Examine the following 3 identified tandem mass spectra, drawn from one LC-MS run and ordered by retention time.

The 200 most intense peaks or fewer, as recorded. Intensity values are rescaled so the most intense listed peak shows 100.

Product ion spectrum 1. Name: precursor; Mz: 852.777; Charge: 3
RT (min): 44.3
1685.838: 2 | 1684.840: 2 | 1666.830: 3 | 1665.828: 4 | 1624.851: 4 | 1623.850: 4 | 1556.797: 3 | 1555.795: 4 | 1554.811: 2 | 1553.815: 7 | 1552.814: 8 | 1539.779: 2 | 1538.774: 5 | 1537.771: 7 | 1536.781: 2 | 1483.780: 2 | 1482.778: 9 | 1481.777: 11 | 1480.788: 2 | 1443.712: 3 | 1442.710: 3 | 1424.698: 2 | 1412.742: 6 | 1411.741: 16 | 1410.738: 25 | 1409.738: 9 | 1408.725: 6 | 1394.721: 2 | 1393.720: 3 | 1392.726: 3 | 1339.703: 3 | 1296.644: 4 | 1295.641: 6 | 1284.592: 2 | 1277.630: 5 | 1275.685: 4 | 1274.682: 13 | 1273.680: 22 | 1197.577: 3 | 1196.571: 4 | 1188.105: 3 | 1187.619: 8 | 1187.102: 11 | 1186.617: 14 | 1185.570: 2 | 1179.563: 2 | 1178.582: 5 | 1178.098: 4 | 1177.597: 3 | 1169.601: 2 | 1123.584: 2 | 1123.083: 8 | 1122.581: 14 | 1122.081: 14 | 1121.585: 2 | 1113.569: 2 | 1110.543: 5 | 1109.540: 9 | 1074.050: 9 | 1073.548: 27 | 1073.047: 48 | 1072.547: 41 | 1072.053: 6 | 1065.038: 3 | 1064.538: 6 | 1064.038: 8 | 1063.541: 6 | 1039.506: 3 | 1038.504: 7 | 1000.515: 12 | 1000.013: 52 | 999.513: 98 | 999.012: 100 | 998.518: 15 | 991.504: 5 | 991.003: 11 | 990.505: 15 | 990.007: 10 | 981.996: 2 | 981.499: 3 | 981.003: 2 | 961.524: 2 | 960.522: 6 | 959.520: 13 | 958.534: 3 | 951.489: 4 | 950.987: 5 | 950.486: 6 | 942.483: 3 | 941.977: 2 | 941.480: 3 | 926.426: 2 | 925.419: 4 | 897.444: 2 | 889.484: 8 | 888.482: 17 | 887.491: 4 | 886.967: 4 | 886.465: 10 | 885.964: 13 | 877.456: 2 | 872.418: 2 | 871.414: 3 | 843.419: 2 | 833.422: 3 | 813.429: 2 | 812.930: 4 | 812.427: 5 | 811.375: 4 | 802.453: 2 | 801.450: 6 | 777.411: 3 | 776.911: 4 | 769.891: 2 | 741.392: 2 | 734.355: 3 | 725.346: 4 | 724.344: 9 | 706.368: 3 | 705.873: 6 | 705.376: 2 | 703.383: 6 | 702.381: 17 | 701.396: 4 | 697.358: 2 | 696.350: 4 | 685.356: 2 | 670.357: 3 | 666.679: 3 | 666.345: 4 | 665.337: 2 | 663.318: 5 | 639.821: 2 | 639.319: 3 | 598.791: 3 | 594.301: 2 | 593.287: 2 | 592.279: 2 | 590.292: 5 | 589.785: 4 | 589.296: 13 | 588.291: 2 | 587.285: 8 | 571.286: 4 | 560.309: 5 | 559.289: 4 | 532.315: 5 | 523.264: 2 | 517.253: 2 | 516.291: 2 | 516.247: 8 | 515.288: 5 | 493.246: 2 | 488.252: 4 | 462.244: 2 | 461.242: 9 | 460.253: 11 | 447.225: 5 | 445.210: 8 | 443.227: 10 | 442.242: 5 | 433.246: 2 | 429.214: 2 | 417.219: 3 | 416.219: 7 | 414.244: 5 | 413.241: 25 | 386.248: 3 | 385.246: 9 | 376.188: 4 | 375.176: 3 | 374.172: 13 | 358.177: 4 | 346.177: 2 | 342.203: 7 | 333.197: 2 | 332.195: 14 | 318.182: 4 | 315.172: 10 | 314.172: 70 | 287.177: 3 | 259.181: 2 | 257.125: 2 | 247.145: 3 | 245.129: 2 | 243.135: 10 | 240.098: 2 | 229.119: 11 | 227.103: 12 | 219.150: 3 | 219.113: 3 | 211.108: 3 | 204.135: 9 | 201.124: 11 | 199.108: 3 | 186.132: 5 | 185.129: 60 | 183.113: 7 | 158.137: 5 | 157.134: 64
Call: ALEVFPEFAAAHSNLASVLQ(deam)QQGK 95%
Marked peaks:
157.13: a2
158.14: a2 13C
185.13: b2
186.13: b2 13C
199.11: PE-CO internal
201.12: EV-CO internal
204.14: y2
211.11: EV-H2O internal
219.11: FA internal
219.15: VF-CO internal
227.10: PE internal
229.12: EV internal
243.14: LE internal
245.13: FP internal
247.15: VF internal
257.13: QQ internal
314.17: b3
315.17: b3 13C
332.20: y3
333.20: y3 13C
342.20: LEV internal
358.18: EVF-H2O internal
374.17: FPE internal
375.18: FPE internal 13C
376.19: EVF internal
385.25: a4
386.25: a4 13C
413.24: b4
414.24: b4 13C
442.24: y4-H2O
443.23: y4-NH3
445.21: PEFA internal
460.25: y4
516.25: PEFAA internal
517.25: PEFAA internal 13C
532.32: a5
560.31: b5
587.29: PEFAAA internal
588.29: PEFAAA internal 13C
589.30: y5
685.36: y6-NH3
702.38: y6
703.38: y6 13C
705.87: y13++
734.36: b14-NH3++
741.39: y14++
776.91: y15++
777.41: y15++ 13C
801.45: y7
802.45: y7 13C
812.43: y16++
812.93: y16++ 13C
813.43: y16++ 13C2
877.46: y17-NH3++
885.96: y17++
886.47: y17++ 13C
886.97: y17++ 13C2
888.48: y8
889.48: y8 13C
941.48: y18-H2O++
941.98: y18-H2O++ 13C
942.48: y18-H2O++ 13C2
950.49: y18++
950.99: y18++ 13C
951.49: y18++ 13C2
959.52: y9
960.52: y9 13C
961.52: y9 13C2
990.01: y19-H2O++
990.51: y19-NH3++
991.00: y19-NH3++ 13C
991.50: y19-NH3++ 13C2
999.01: y19++
999.51: y19++ 13C
1000.01: y19++ 13C2
1000.52: y19++ 13C3
1063.54: y20-H2O++
1064.04: y20-H2O++ 13C
1064.54: y20-H2O++ 13C2
1065.04: y20-H2O++ 13C3
1072.55: y20++
1073.05: y20++ 13C
1073.55: y20++ 13C2
1074.05: y20++ 13C3
1113.57: y21-NH3++
1122.08: y21++
1122.58: y21++ 13C
1123.08: y21++ 13C2
1123.58: y21++ 13C3
1177.60: y22-H2O++
1178.10: y22-H2O++ 13C
1273.68: y12
1274.68: y12 13C
1275.69: y12 13C2
1392.73: y13-H2O
1393.72: y13-NH3
1394.72: y13-NH3 13C
1410.74: y13
1411.74: y13 13C
1412.74: y13 13C2
1481.78: y14
1482.78: y14 13C
1483.78: y14 13C2
1552.81: y15
1553.82: y15 13C
1554.81: y15 13C2
1623.85: y16
1624.85: y16 13C

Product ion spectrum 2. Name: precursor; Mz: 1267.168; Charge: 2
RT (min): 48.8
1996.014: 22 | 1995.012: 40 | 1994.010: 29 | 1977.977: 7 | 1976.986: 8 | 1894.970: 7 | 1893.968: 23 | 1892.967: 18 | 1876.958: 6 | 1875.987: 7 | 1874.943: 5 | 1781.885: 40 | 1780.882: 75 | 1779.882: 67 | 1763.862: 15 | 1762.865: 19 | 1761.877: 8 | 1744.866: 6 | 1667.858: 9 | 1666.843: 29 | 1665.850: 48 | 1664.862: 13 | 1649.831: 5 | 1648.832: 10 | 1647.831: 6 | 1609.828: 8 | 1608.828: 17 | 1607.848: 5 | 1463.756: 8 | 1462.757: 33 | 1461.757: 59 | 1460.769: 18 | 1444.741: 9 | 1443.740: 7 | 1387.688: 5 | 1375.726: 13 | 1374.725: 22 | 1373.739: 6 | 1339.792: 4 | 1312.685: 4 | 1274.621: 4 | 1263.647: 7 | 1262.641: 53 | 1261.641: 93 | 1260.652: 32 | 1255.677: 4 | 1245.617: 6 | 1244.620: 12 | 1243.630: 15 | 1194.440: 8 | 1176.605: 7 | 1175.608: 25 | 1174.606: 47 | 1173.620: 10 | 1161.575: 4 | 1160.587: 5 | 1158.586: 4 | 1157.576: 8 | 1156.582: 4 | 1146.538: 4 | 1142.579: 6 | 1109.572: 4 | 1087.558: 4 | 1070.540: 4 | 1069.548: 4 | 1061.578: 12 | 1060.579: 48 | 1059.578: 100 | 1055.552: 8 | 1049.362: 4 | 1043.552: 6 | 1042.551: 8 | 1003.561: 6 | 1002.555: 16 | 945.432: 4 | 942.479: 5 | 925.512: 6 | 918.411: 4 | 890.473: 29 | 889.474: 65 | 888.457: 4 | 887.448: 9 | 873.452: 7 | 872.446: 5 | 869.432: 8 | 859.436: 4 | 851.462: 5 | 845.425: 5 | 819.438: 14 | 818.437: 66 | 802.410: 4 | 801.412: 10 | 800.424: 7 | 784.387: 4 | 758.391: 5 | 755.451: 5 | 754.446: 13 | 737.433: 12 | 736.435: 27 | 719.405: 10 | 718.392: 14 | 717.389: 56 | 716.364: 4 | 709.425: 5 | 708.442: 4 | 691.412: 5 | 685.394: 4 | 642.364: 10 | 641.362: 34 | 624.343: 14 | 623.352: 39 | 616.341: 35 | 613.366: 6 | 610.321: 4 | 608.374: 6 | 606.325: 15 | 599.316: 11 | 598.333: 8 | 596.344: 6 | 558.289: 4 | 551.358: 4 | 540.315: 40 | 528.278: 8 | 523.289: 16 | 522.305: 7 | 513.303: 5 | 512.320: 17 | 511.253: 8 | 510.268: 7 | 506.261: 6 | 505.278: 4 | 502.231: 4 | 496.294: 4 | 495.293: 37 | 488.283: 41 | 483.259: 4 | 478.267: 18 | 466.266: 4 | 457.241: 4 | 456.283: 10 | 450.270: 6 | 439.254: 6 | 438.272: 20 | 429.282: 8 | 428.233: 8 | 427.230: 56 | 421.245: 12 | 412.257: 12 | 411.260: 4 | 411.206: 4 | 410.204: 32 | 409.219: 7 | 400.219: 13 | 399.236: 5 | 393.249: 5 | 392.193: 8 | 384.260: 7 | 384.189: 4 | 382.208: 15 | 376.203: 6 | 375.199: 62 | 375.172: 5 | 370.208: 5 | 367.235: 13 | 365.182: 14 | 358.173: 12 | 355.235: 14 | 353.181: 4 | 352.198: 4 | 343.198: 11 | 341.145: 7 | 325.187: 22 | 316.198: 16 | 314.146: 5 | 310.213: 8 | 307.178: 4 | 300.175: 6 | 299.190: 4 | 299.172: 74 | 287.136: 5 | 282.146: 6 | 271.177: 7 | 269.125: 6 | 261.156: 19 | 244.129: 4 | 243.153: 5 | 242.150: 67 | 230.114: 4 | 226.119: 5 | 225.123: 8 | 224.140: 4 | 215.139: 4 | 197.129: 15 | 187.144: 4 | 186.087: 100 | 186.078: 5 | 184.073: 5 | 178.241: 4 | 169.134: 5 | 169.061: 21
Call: GQIQITINGFSISN(deam)GLATTQINNK 99%
Marked peaks:
169.06: b2-NH3
186.09: b2
187.14: IT-CO internal
197.13: IT-H2O internal
215.14: IT internal
230.11: TQ internal
242.15: QI internal
243.15: QI internal 13C
244.13: y2-NH3
261.16: y2
271.18: a3
282.15: b3-NH3
299.17: b3
300.18: b3 13C
325.19: QIT-H2O internal
343.20: QIT internal
355.24: IQI internal
358.17: y3-NH3
370.21: QIQ internal
375.20: y3
376.20: y3 13C
399.24: a4
409.22: b4-H2O
410.20: b4-NH3
411.21: b4-NH3 13C
427.23: b4
428.23: b4 13C
456.28: IQIT internal
457.24: TQIN internal
488.28: y4
512.32: a5
522.31: b5-H2O
523.29: b5-NH3
540.32: b5
599.32: y5-NH3
613.37: a6
616.34: y5
623.35: b6-H2O
641.36: b6
642.36: b6 13C
717.39: y6
718.39: y6 13C
736.44: b7-H2O
737.43: b7-H2O 13C
754.45: b7
755.45: b7 13C
800.42: y7-H2O
801.41: y7-NH3
802.41: y7-NH3 13C
818.44: y7
819.44: y7 13C
851.46: b8-NH3
872.45: y8-NH3
889.47: y8
890.47: y8 13C
925.51: b9
1002.56: y9
1003.56: y9 13C
1042.55: y10-NH3
1043.55: y10-NH3 13C
1055.55: b10-NH3
1059.58: y10
1060.58: y10 13C
1061.58: y10 13C2
1109.57: y21-NH3++
1142.58: b11-NH3
1157.58: y11-NH3
1158.59: y11-NH3 13C
1174.61: y11
1175.61: y11 13C
1176.61: y11 13C2
1243.63: y12-H2O
1255.68: b12-NH3
1261.64: y12
1262.64: y12 13C
1263.65: y12 13C2
1374.73: y13
1375.73: y13 13C
1443.74: y14-H2O
1444.74: y14-NH3
1461.76: y14
1462.76: y14 13C
1463.76: y14 13C2
1608.83: y15
1609.83: y15 13C
1647.83: y16-H2O
1648.83: y16-NH3
1649.83: y16-NH3 13C
1665.85: y16
1666.84: y16 13C
1667.86: y16 13C2
1761.88: y17-H2O
1762.87: y17-NH3
1763.86: y17-NH3 13C
1779.88: y17
1780.88: y17 13C
1781.89: y17 13C2
1892.97: y18
1893.97: y18 13C
1894.97: y18 13C2
1976.99: y19-NH3
1977.98: y19-NH3 13C
1994.01: y19
1995.01: y19 13C
1996.01: y19 13C2

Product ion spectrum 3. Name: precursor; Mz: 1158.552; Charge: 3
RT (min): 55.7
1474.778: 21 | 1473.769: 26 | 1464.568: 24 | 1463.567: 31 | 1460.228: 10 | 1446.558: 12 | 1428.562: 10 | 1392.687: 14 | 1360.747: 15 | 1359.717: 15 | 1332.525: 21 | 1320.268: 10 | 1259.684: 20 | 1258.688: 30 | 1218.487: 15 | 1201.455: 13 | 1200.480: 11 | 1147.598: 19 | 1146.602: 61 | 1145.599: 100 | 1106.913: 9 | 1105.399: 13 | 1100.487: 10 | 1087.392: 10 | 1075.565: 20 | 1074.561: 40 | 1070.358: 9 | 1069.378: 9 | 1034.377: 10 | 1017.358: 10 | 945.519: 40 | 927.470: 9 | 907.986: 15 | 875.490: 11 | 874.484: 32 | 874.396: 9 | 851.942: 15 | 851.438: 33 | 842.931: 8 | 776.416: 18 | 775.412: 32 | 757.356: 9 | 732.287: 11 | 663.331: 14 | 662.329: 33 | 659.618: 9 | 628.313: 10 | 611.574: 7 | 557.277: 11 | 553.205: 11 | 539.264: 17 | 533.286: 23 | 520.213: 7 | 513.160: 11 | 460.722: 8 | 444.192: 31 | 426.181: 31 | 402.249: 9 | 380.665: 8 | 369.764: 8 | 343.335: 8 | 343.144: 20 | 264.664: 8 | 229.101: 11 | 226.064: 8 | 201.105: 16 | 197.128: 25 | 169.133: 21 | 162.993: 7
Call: DGGDNADSSNTALNMPVIPMNTIAEAVIEMINR 99%
Marked peaks:
169.13: PV-CO internal
197.13: PV internal
201.11: MP-CO internal
229.10: MP internal
343.14: NMP internal
402.25: y3
444.19: PMNT internal
513.16: b6-NH3
533.29: y4
557.28: PMNTI internal
628.31: PMNTIA internal
662.33: y5
663.33: y5 13C
775.41: y6
776.42: y6 13C
842.93: y15-NH3++
851.44: y15++
851.94: y15++ 13C
874.48: y7
875.49: y7 13C
907.99: y16++
945.52: y8
1034.38: b11
1074.56: y9
1075.57: y9 13C
1087.39: b12-H2O
1105.40: b12
1145.60: y10
1146.60: y10 13C
1147.60: y10 13C2
1200.48: b13-H2O
1201.46: b13-NH3
1218.49: b13
1258.69: y11
1259.68: y11 13C
1332.53: b14
1359.72: y12
1446.56: b15-NH3
1463.57: b15
1464.57: b15 13C
1473.77: y13
1474.78: y13 13C

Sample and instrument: The sample is from Homo sapiens. Sample details: material: gel band of OGT protein; extract: SDS-PAGE in-gel trypsin digest. Digestion enzyme: trypsin. Instrument used: Orbitrap Fusion Lumos. Fragmentation used: HCD.